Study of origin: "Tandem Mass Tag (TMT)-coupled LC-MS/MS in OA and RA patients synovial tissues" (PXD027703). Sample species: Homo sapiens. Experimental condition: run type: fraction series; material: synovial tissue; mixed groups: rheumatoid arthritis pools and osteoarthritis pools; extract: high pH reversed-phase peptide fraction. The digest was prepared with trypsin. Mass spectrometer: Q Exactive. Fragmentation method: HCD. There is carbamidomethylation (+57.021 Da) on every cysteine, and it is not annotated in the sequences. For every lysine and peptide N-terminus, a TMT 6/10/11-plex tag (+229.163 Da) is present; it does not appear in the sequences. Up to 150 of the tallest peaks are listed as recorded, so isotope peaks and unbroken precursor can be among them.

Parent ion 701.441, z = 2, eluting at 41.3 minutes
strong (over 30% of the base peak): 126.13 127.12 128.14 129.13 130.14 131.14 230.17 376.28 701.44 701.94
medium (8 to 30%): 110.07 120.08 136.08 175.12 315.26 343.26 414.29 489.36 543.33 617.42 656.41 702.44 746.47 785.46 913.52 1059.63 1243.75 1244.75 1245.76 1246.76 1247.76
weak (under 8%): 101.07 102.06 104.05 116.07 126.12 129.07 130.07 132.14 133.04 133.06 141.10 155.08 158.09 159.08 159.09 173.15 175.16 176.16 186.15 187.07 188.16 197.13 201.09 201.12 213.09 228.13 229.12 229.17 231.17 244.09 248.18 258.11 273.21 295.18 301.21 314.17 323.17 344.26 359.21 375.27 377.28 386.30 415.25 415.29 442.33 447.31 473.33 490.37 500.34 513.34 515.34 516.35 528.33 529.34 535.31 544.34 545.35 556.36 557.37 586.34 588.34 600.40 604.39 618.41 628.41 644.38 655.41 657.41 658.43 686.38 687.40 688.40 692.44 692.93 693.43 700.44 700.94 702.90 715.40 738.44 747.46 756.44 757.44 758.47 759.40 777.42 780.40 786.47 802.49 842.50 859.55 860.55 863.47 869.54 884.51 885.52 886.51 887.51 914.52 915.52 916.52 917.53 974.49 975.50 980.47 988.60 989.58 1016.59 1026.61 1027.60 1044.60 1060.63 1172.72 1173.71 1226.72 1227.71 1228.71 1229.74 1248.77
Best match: LAELEQLK [0.99]
Chemical formula: C58[13C]8H114N12[15N]2O18
Calculated monoisotopic mass: 1400.8645 Da
Explained intensity: 70%
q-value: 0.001
From protein: Vimentin (VIM, P08670)
Location: 132-139
Protein's organism: Homo sapiens
Neutral mass: 1400.867 Da
Peptide ends: one end was not made by the enzyme
Fragment matches: y1 (376.28) | y2 (489.36) | y3 (617.42) | y4 (746.47) | y5 (859.55) | y6 (988.60) | y7 (1059.63) | b1 (343.26) | b2 (414.29) | b3 (543.33) | b5 (785.46) | b6 (913.52) | b7 (1026.61) | y3-17 (600.40) | a1 (315.26) | a2 (386.30) | a3 (515.34) | precursor-18(2+) (692.44) | precursor(2+) (701.44) | internal AEL (314.17) | imm(Q) (101.07) | imm(E) (102.06) | whole tag (230.17) | tag reporter (126.12) | tag reporter (126.13) | tag reporter (127.12) | tag reporter (128.14) | tag reporter (129.13) | tag reporter (130.14) | tag reporter (131.14) | tag reporter M+1 (132.14) | whole tag M+1 (231.17) | b1 M+1 (344.26) | y1 M+1 (377.28) | b2 M+1 (415.29) | y2 M+1 (490.37) | a3 M+1 (516.35) | b3 M+1 (544.34) | precursor-18(2+) M+1 (692.93) | precursor-18(2+) M+2 (693.43) | precursor(2+) M+1 (701.94) | precursor(2+) M+2 (702.44) | y4 M+1 (747.46) | b5 M+1 (786.47) | y5 M+1 (860.55) | b6 M+1 (914.52) | b6 M+2 (915.52) | b6 M+3 (916.52) | y7 M+1 (1060.63)